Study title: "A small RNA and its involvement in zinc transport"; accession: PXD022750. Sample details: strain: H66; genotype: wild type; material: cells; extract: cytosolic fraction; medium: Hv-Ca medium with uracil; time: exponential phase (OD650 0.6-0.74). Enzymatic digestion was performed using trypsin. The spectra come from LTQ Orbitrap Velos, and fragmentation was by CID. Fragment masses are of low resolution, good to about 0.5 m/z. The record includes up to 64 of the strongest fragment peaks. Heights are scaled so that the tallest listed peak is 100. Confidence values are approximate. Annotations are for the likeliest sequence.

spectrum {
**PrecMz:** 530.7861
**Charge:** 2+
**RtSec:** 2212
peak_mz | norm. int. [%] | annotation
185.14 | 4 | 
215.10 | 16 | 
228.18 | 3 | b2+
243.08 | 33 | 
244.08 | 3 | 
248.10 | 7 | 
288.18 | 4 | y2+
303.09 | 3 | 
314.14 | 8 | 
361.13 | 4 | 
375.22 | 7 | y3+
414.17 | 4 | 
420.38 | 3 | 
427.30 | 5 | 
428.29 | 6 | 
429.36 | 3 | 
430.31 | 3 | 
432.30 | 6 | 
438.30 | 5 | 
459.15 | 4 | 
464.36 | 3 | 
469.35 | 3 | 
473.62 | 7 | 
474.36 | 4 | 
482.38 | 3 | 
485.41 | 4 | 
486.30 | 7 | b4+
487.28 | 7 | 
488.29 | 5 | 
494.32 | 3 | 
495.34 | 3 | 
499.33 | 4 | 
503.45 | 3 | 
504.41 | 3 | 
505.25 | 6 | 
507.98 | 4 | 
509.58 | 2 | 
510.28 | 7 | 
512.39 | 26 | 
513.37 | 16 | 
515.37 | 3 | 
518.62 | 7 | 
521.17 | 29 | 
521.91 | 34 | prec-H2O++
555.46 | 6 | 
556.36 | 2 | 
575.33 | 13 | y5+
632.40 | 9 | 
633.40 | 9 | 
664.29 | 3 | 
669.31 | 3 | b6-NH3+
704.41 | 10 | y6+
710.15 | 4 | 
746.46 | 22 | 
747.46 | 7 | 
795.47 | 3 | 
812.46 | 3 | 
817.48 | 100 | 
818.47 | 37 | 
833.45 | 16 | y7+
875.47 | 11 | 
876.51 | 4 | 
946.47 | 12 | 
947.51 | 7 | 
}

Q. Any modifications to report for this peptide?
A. No modification to report.

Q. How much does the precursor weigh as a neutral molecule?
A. Subtract 1.00728 from the m/z and multiply the result by 2: 1059.558 Da.

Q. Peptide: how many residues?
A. The peptide has 9 residues.

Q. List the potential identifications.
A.
1) LNEESLSIR	99%

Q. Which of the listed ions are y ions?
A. y2, y3, y5, y6 and y7.

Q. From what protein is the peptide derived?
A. DNA polymerase sliding clamp (pcn, D0VWY8), residues 29 to 37.

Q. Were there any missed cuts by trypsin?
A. None present.